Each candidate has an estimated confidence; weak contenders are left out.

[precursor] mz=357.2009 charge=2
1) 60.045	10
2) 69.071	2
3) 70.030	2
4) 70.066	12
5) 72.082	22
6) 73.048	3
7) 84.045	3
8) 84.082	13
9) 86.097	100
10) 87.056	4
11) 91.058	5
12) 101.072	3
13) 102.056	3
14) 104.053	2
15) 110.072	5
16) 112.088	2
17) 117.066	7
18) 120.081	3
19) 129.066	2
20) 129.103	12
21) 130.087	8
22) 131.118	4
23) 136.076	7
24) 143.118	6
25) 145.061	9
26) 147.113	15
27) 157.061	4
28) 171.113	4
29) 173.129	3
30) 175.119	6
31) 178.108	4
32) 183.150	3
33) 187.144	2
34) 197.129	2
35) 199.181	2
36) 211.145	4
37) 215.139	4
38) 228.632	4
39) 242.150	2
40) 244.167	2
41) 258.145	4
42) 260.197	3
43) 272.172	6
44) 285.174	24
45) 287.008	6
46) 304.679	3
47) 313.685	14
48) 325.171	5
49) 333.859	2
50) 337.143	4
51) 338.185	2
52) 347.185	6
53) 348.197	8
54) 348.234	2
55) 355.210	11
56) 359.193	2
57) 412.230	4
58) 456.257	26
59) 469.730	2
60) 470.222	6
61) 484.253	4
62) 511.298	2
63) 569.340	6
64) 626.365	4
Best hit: ISGTHAK
Certainty: low
Precursor neutral mass: 712.387 Da
Fragment ions: S immonium = 60.05; K-NH3 immonium = 84.08; L/I immonium = 86.10; H immonium = 110.07; int. SG-CO = 117.07; y1-H2O = 129.10; y1-NH3 = 130.09; int. SG = 145.06; y1 = 147.11; a2 = 173.13; y4++ = 228.63; b3 = 258.15; y3-NH3 = 338.19; parent-H2O++ = 348.20; y3 = 355.21; b4 = 359.19; y4 = 456.26

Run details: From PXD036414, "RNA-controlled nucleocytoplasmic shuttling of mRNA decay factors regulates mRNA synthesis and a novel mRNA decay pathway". The analysed material came from Saccharomyces cerevisiae. Recorded for this sample: treatment: anti-FLAG pull-down (bait Xrn1-FLAG); extract: SDS-PAGE in-gel tryptic digest. Digested with trypsin. Instrument and fragmentation method: Q Exactive, HCD.